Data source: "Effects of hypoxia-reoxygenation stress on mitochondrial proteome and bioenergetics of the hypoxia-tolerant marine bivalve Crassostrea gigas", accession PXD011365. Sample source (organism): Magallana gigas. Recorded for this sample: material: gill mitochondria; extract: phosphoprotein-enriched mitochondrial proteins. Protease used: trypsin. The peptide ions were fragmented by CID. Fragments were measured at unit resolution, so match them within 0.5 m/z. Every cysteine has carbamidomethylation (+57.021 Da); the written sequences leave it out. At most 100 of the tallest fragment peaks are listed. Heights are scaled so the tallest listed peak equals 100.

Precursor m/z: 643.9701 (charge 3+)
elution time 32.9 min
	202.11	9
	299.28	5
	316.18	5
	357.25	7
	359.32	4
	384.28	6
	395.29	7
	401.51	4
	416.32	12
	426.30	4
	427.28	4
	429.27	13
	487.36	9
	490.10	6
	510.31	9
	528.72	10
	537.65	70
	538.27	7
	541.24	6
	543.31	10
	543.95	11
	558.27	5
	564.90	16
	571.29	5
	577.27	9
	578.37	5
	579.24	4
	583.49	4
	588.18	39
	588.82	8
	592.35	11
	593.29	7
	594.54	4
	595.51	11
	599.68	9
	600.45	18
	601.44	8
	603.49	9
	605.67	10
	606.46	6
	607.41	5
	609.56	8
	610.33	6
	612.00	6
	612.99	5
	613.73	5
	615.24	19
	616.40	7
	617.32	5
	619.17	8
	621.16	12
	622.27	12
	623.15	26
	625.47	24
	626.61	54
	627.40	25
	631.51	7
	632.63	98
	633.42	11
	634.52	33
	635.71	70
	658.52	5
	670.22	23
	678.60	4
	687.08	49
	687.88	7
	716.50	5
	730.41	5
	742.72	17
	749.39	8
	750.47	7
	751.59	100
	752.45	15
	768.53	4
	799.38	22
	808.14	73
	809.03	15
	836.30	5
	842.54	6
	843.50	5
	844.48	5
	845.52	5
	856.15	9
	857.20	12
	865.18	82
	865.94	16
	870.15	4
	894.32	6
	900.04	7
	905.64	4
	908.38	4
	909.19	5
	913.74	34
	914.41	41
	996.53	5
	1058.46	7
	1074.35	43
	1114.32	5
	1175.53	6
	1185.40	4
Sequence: NSNLEEDRQNDQQLAR (0.99)
Elemental formula: C75H124N28O32 | Monoisotopic mass: 1928.8936 Da | Precursor mass error: -2.7 ppm | Backbone bonds with an ion: 10 of 15 | Source protein: Mitochondria-eating protein C-terminal domain-containing protein (A0A8W8KIX6) | Measured neutral mass: 1928.888 Da | Order not shown by the fragments: N1-S2, E6-D7, R8-Q9, L14-R16
Identified fragments:
* 751.59 = y12^2+
* 865.18 = y14^2+
* 808.14 = y13^2+
* 687.08 = y11^2+
* 670.22 = b6-NH3
* 615.24 = y5
* 564.90 = y9^2+
* 429.27 = b4
* 543.95 = b9^2+
* 577.27 = y14^3+
* 487.36 = y4
* 202.11 = b2
* 856.15 = y14-H2O^2+
* 616.40 = y5 isotope
* 541.24 = b5-NH3
* 730.41 = y6
* 316.18 = b3
* 558.27 = b5
* 658.52 = b11^2+
* 359.32 = y3